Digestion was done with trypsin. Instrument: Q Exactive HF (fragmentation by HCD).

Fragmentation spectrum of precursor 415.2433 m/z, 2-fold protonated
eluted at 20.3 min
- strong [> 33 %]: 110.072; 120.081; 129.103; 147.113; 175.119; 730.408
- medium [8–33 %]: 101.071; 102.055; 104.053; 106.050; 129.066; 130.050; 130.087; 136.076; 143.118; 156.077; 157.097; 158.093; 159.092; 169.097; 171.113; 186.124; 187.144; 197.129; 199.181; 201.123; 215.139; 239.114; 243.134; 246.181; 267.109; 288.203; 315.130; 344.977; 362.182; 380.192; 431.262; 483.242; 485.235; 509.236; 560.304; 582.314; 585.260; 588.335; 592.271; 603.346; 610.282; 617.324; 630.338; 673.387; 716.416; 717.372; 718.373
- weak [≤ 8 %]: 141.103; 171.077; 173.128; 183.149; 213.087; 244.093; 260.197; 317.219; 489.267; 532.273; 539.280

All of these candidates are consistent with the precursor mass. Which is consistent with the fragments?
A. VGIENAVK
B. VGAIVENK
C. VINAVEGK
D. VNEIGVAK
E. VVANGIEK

The answer is A. Looking at matched b and y ions, we get 8 for A, 5 for B, 3 for C, 3 for D and 3 for E.

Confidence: almost certain, 99%
What each peak is:
102.06	Imm-E
129.10	a2
130.09	y1-NH3
147.11	y1
157.10	b2
246.18	y2
315.13	internal-ENA
317.22	y3
431.26	y4
560.30	y5
673.39	y6
730.41	y7